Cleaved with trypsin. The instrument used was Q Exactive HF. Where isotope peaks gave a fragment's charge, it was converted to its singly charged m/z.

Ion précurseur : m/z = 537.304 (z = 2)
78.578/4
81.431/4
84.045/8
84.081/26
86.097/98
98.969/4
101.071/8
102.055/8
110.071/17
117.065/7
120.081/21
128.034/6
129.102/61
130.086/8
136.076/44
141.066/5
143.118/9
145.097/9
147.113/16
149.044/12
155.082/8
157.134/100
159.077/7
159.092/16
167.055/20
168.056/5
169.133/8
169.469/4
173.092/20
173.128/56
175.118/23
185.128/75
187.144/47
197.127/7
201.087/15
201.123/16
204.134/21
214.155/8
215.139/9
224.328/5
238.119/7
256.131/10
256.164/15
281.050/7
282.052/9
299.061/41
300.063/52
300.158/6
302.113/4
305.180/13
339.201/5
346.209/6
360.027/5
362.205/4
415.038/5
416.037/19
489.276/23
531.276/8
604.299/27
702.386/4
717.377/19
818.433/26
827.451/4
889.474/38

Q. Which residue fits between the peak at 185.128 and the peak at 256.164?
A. Observed 71.036, residue mass 71.037, matched to alanine (A).

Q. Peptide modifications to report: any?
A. Nope.

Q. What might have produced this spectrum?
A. ALATLDQVSR
Confidence: high

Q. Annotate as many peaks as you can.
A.
y1	175.12
y4	489.28
y5	604.30
y6	717.38
y7	818.43
y8	889.47
b2	185.13
b3	256.16
b4-H2O	339.20
a2	157.13
immonium Q-NH3	84.05
immonium L/I	86.10
immonium Q	101.07

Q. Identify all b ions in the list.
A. b2 and b3.